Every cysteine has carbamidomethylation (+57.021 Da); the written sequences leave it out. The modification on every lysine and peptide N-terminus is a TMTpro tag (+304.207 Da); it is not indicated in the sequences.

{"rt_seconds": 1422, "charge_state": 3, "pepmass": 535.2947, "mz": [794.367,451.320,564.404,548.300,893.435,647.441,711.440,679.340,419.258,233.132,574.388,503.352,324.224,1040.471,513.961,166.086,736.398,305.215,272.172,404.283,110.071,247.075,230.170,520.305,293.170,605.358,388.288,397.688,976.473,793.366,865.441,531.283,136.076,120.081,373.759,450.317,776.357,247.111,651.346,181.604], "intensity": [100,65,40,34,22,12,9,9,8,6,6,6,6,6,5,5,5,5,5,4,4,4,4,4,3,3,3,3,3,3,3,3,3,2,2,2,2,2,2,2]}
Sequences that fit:
1) NEMDVM[Oxidation]IK, probability 0.99
PTMs: oxidation on M6
Theoretical neutral mass: 1602.8606 Da
Error: +1.0 ppm
Cleavages seen: 7 of 7
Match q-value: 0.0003
From protein: Inositol monophosphatase 1 (Impa1, O55023)
Residues: 29-36
Protein's organism: Mus musculus
Residues the ladder does not order: none
Assignments: 451.320 y1; 564.404 y2; 711.440 y3; 419.258 b1; 548.300 b2; 679.340 b3; 794.367 b4; 893.435 b5; 1040.471 b6; 647.441 y3-CH4SO; 776.357 b4-H2O; 976.473 b6-CH4SO; 520.305 a2; 651.346 a3; 865.441 a5; 513.961 precursor-CH4SO(3+); 247.075 int MD; 247.111 int VM[Oxidation]; 305.215 whole tag

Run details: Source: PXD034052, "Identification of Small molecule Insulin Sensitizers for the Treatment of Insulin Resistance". Source organism: Mus musculus. Recorded for this sample: multiplex: pooled TMTpro-16plex channels of mixed experimental conditions. Peptides were produced with trypsin as the protease. Fragment spectra were generated by HCD and measured on Orbitrap Eclipse.